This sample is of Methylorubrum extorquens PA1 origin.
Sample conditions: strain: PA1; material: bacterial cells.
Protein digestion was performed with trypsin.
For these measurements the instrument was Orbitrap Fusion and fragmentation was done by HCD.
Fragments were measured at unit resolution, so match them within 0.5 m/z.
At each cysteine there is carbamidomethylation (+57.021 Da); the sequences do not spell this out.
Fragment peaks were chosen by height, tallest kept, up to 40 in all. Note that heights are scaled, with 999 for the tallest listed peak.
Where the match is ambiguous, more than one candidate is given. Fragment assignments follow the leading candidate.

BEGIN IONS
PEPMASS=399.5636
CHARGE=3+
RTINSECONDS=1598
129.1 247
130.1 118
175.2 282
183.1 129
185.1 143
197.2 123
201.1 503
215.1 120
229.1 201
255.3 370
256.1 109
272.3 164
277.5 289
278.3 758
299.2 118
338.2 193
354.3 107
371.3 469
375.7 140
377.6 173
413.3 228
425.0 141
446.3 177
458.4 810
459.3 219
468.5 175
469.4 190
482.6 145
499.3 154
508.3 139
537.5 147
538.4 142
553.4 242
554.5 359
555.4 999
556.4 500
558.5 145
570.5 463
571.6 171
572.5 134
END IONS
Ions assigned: [(175.2, "y_1"), (255.3, "y_2-NH3"), (272.3, "y_2"), (278.3, "y_5^2+"), (354.3, "y_3-NH3"), (371.3, "y_3"), (413.3, "b_5"), (458.4, "y_4"), (459.3, "y_4 isotope"), (553.4, "b_7-H2O"), (555.4, "y_5")]
Interpretation: KGGLGASAPSVPR
P(correct): 0.99
Alternative assignments: n/a
Monoisotopic mass: 1195.6673 Da; Error: +1.4 ppm; Explained intensity: 45%; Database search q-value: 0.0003; Observed mass: 1195.669 Da; Residues whose order the peaks leave open: K1-G5, A6-A8